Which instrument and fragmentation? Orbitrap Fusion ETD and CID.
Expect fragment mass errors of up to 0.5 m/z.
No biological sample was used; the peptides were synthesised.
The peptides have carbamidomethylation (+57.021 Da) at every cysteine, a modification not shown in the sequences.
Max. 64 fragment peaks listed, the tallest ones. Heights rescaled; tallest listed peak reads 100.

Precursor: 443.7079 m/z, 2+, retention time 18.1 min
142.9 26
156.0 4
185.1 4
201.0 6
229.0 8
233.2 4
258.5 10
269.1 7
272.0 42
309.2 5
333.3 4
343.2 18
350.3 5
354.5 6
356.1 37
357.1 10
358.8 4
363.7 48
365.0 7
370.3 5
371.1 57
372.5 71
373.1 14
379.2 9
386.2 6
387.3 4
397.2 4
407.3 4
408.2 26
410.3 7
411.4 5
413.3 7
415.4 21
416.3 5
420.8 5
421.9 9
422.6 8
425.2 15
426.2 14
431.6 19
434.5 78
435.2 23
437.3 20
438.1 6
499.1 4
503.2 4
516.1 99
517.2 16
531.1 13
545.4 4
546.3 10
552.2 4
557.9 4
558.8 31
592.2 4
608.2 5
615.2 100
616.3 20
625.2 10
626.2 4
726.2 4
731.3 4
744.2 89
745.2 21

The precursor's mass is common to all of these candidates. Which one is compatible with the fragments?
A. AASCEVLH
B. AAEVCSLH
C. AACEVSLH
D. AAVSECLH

Answer: B, AAEVCSLH. A count of matched b and y ions gives 7 for A, 14 for B, 9 for C and 8 for D.

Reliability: confident, 99%
Fragment matches: y1 (156.0), y2 (269.1), y3 (356.1), y4 (516.1), y4(2+) (258.5), y5 (615.2), y6 (744.2), y6(2+) (372.5), y7(2+) (408.2), b2 (142.9), b3 (272.0), b4 (371.1), b5 (531.1), b7 (731.3), y6-18 (726.2), a4 (343.2), a5 (503.2), precursor-18(2+) (434.5), y3+i (357.1), y4+i (517.2), y5+i (616.3), y6+i (745.2)